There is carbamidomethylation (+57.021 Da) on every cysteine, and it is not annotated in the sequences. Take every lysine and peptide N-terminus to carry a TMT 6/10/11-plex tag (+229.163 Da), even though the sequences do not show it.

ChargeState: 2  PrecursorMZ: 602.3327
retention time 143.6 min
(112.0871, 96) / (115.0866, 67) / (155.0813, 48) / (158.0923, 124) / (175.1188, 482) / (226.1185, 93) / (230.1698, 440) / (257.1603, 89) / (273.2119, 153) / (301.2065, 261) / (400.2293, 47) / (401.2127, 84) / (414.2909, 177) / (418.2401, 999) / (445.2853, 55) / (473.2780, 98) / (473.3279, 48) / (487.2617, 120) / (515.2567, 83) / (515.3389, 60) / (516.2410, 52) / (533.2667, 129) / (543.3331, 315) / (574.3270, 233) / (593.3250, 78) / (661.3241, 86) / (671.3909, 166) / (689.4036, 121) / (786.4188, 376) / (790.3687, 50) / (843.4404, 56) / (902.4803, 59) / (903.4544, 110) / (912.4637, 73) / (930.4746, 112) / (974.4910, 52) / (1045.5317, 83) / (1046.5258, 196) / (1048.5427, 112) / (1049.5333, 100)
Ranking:
1. ALEQN[Deamidated]GSVR | 0.99
Modifications: deamidation on N5
Chemical formula: C47[13C]4H87N14[15N]O18
Theoretical neutral mass: 1202.6458 Da
Precursor error: +4.2 ppm
Intensity explained: 77%
Backbone bonds with an ion: 8 of 8
Observed mass: 1202.651 Da
Order not fixed by the main ion series: none
Peak labels: 112.09 imm R-NH3, 158.09 y1-NH3+, 175.12 y1+, 230.17 cleaved tag, 257.16 y2-NH3+, 273.21 a1+, 301.21 b1+, 400.23 y4-H2O+, 401.21 y4-NH3+, 414.29 b2+, 418.24 y4+, 515.26 y5-H2O+, 515.34 a3+, 516.24 y5-NH3+, 533.27 y5+, 543.33 b3+, 593.33 p-H2O++, 661.32 y6+, 671.39 b4+, 786.42 b5+, 790.37 y7+, 843.44 b6+, 902.48 a7+, 903.45 y8+, 912.46 b7-H2O+, 930.47 b7+

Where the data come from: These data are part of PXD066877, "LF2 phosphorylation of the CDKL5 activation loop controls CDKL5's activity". The biological source of the sample is Chlamydomonas reinhardtii. Flagella proteins separated by SDS-PAGE, in-gel trypsin digestion, TMT 6-plex labelling, high-pH reversed-phase fractionation (8 fractions) or Fe-NTA phosphopeptide enrichment; nanoLC C18 on Q Exactive Plus or Orbitrap Fusion. Recorded for this sample: method: TMT 6-plex, Q Exactive Plus. The protein sample was treated with trypsin for digestion. Ions fragmented via HCD.